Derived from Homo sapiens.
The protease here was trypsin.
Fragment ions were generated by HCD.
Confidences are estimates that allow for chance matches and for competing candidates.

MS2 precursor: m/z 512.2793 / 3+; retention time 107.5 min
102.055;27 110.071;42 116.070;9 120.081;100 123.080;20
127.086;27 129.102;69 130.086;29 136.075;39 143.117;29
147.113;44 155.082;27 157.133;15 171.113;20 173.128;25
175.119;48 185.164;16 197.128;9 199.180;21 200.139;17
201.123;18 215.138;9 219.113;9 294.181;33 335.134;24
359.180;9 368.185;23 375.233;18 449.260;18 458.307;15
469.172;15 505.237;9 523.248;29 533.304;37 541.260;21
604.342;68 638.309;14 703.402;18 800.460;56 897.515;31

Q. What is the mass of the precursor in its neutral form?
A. It comes to 1533.816 Da, via (m/z − 1.00728) × 3.

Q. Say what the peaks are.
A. 175.12 is y1 +R | 375.23 is y3 +LS | 533.30 is y5 +SA | 604.34 is y6 +A | 703.40 is y7 +V | 800.46 is y8 +P | 897.52 is y9 +P | 449.26 is y9++ | 541.26 is b6 | 638.31 is b7 +P | 523.25 is b6-H2O | 102.06 is a1 | 294.18 is int(PPV)

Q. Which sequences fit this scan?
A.
* EGPSLGPPPVASALSR (very high, 99%)

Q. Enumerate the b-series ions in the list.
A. b6 and b7.

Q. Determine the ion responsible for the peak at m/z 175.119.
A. Peak m/z 175.119 -> y1: the last residue (R), charge 1+.

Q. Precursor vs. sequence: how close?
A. theoretical_mz=512.2790; error=+0.6 ppm.

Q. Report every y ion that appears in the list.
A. y1, y3, y5, y6, y7, y8 and y9.